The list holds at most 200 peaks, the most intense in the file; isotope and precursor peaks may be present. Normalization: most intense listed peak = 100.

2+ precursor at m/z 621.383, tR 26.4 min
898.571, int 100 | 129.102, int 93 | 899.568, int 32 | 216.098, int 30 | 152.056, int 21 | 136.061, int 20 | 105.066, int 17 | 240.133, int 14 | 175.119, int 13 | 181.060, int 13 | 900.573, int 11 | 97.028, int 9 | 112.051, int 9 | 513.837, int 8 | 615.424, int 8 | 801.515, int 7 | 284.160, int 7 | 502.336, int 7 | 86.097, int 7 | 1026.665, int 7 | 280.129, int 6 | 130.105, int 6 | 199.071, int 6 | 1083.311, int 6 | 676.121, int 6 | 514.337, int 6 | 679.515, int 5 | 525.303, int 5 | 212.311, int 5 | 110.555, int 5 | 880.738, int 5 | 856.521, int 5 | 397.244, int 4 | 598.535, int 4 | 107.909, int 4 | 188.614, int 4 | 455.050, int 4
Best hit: SQKPSVLLTLR (secure, 99%)
Mods: none
Chemical formula: C55H100N16O16
Monoisotopic mass: 1240.7503 Da
Neutral mass: 1240.751 Da
Order not fixed by the main ion series: S1-Q2, S5-V6, L8-L10
Identified fragments: 175.12 y1, 502.34 y4, 615.42 y5, 801.52 y7, 898.57 y8, 1026.67 y9, 513.84 y9^2, 216.10 b2, 199.07 b2-NH3, 284.16 PSV internal, 397.24 PSVL internal, 86.10 immonium L/I, 514.34 y9^2 isotope, 899.57 y8 isotope, 900.57 y8 2nd isotope

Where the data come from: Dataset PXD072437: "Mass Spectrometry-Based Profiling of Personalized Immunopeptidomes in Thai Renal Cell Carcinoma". Derived from Homo sapiens. Sample preparation did not include digestion with a protease. Tandem mass spectra were obtained on Q Exactive HF.